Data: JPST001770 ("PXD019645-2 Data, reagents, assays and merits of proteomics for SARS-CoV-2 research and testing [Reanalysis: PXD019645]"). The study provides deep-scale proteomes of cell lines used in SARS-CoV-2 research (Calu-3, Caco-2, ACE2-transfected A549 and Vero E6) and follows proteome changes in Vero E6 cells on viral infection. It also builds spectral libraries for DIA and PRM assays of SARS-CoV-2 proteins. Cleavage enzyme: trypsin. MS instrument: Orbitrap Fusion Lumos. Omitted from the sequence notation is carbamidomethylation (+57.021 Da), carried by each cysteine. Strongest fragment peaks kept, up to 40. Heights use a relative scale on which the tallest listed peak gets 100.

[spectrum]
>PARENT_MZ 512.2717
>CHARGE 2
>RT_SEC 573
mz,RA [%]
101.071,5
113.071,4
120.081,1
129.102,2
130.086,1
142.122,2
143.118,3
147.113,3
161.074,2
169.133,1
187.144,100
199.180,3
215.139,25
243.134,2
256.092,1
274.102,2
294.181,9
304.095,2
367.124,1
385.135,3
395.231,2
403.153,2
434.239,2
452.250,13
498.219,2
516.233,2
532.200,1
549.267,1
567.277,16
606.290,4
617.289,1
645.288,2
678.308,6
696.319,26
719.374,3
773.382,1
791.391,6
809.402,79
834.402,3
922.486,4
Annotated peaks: 147.113 = y1, 294.181 = y2, 395.231 = y3, 452.250 = y4, 567.277 = y5, 696.319 = y6, 809.402 = y7, 922.486 = y8, 215.139 = b2, 129.102 = y1-18, 130.086 = y1-17, 434.239 = y4-18, 549.267 = y5-18, 678.308 = y6-18, 791.391 = y7-18, 187.144 = a2, 243.134 = int. LE, 256.092 = int. DGT-18, 274.102 = int. DGT, 120.081 = immonium F
Best match: TLLEDGTFK
Chance of being right: 99%
Not ruled out: none
Mass error: +0.4 ppm | Bonds covered: 8 of 8 | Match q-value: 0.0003